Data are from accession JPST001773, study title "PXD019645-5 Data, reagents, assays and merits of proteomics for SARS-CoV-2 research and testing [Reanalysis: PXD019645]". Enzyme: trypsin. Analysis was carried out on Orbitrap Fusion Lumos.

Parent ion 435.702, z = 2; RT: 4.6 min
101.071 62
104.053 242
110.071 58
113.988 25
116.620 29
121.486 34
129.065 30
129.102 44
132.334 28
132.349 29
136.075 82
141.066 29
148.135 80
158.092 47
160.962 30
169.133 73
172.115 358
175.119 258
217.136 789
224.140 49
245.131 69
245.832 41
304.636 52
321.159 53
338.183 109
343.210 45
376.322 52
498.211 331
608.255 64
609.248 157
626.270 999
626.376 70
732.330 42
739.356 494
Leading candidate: MLC[Carbamidomethyl]AGYR (confidence 45%); alternatively MIC[Carbamidomethyl]AGYR (confidence 45%)
Observed mass: 869.389 Da
Explained peaks for the leading candidate:
- 175.12: y_1 +R
- 338.18: y_2 +Y
- 626.27: y_5 +C[Carbamidomethyl]AG
- 739.36: y_6 +L
- 245.13: b_2 +ML
- 158.09: y_1-NH3
- 321.16: y_2-NH3
- 609.25: y_5-NH3
- 217.14: a_2
- 101.07: int AG-CO
- 129.07: int AG
- 104.05: M immonium
- 136.08: Y immonium